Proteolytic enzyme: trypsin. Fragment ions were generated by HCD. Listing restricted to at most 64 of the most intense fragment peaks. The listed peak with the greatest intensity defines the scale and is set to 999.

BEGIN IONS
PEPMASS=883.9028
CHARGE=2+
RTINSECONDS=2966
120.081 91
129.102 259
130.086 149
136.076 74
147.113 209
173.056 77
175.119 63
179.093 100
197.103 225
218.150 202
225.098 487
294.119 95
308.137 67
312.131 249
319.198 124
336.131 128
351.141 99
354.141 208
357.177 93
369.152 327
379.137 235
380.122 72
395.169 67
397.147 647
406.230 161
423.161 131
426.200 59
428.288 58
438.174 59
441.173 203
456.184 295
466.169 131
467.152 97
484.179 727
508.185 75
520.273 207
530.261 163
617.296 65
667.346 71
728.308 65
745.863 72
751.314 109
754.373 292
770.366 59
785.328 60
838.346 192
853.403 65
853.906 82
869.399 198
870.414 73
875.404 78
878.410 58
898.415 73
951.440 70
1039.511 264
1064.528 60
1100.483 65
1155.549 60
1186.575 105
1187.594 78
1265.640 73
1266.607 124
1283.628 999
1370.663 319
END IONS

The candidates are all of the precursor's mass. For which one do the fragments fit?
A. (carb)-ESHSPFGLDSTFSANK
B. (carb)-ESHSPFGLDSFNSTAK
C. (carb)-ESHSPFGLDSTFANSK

Select B ((carb)-ESHSPFGLDSFNSTAK). The b and y ion matches total 15 for A, 18 for B and 15 for C.

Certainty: 0.99
Explained peaks:
  1283.628 y12
  484.179 b4
  397.147 b3
  225.098 internal SH
  369.152 a3
  1370.663 y13
  456.184 a4
  754.373 y7
  1039.511 y10
  129.102 y1-H2O
  312.131 internal SHS
  379.137 b3-H2O
  197.103 internal SH-CO
  147.113 y1
  520.273 y5
  218.150 y2
  869.399 y8
  530.261 internal PFGLD
  406.230 y4
  130.086 y1-NH3
  466.169 b4-H2O
  319.198 y3
  1266.607 y12-NH3
  1186.575 y11
  294.119 internal SHS-H2O
  120.081 Imm-F
  173.056 b1
  870.414 a8
  898.415 b8
  667.346 y6
  728.308 b6
  617.296 internal PFGLDS
  785.328 b7
  426.200 y8-H2O²⁺